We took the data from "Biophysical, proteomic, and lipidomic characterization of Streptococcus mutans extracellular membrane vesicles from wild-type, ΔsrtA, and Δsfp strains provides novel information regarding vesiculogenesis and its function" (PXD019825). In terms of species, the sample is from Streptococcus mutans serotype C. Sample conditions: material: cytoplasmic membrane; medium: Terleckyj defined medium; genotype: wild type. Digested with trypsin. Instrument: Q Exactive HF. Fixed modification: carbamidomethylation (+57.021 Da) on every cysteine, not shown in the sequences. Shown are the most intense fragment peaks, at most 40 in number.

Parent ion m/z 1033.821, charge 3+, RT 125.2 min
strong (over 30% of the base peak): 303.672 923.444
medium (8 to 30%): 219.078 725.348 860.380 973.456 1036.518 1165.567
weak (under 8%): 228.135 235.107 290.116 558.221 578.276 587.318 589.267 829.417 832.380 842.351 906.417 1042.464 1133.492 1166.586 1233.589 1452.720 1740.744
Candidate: M[+15.9949]AALGEDGVLCLLSDSTNAEIPTFTNSEK (prob. 0.90)
Mods: oxidation on M1; Molecular formula: C130H211N33O50S2; Monoisotopic mass: 3098.4424 Da; Backbone bonds with an ion: 11 of 28; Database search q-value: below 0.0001; Protein match: Ribonuclease J (rnj, A0AAX1K145); Species: Streptococcus mutans; Observed mass: 3098.441 Da
Labelled peaks: y8 = 923.44, b2 = 219.08, y10 = 1165.57, y9 = 1036.52, y6 = 725.35, b9 = 860.38, b10 = 973.46, b3 = 290.12, y5 = 578.28, y8-17 = 906.42, b11 = 1133.49, b6 = 589.27, a9 = 832.38